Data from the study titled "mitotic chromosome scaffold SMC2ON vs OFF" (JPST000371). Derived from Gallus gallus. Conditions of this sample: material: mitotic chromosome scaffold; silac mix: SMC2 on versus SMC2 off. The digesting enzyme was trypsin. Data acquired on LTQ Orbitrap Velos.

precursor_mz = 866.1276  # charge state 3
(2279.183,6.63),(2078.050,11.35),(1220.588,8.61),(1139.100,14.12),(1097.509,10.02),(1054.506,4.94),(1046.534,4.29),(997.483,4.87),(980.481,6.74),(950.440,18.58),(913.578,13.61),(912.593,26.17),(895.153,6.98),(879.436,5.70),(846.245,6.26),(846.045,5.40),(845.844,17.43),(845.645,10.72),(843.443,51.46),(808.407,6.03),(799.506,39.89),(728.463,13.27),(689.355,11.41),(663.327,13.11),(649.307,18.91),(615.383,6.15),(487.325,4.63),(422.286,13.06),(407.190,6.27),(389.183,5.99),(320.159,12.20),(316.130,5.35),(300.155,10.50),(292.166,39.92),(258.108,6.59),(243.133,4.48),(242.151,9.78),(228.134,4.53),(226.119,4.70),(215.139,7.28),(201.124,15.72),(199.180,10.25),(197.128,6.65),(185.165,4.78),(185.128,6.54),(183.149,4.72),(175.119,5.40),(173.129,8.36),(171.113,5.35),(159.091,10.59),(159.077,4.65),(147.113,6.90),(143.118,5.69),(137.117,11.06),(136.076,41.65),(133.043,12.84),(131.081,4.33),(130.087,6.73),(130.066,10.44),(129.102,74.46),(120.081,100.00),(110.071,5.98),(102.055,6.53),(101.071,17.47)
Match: [Carbamidomethyl]-VYSLESLKDFGEC[Carbamidomethyl]VIALQAGVIK
Match confidence: 35%
Lower-ranked matches: none found
Neutral mass: 2595.361 Da
Fragment ions: 101.071 = imm. Q, 102.055 = imm. E, 120.081 = imm. F, 129.102 = a1, 130.087 = y1-NH3, 133.043 = imm. C(cam), 136.076 = imm. Y, 147.113 = y1, 173.129 = internal SL-CO, 185.128 = internal IA, 201.124 = internal SL, 215.139 = internal LE-CO, 228.134 = internal AGV, 242.151 = internal LQ, 243.133 = internal LE, 292.166 = a2, 320.159 = b2, 389.183 = b3-H2O, 407.190 = b3, 487.325 = y5, 615.383 = y6, 649.307 = b5, 728.463 = y7, 799.506 = y8, 912.593 = y9, 1046.534 = b18-H2O²⁺, 1139.100 = y21²⁺